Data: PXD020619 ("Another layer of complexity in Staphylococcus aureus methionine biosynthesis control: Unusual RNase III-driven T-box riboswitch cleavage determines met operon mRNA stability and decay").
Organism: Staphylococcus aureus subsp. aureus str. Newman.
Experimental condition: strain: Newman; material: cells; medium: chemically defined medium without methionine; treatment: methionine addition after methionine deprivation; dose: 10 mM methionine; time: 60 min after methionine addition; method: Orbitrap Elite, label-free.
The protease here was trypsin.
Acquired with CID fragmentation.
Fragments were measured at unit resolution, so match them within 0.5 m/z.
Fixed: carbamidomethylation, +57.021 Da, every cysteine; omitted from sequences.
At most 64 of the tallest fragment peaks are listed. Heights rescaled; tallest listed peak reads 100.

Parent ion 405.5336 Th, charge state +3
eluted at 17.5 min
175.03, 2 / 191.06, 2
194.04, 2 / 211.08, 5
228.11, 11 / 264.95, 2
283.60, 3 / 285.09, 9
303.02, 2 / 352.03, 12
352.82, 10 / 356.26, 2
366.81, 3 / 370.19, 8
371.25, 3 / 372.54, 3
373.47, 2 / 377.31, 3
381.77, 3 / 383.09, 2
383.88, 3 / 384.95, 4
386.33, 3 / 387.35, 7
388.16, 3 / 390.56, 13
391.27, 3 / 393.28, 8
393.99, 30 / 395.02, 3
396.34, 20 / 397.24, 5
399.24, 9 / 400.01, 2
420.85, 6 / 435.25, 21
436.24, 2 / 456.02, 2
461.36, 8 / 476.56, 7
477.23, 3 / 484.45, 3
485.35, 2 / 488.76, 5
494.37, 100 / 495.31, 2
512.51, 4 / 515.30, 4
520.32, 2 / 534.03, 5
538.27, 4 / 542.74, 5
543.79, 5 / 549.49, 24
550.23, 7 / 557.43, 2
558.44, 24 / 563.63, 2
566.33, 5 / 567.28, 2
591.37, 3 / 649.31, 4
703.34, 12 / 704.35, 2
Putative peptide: VQFHHMPYR (prob. 99%)
Cleavages seen: 6 of 8
From protein: asparaginase (ansA, A0A0H3KCT5)
Position in protein: 185-193
Species: Staphylococcus aureus
Order not shown by the fragments: F3-H4, P7-Y8
Peak annotations:
  494.37 y7 2+
  558.44 y8 2+
  435.25 y3
  390.56 b6 2+
  352.03 y5 2+
  703.34 y5
  228.11 b2
  566.33 y4
  649.31 b5
  436.24 y3 isotope
  175.03 y1
  567.28 y4 isotope
  704.35 y5 isotope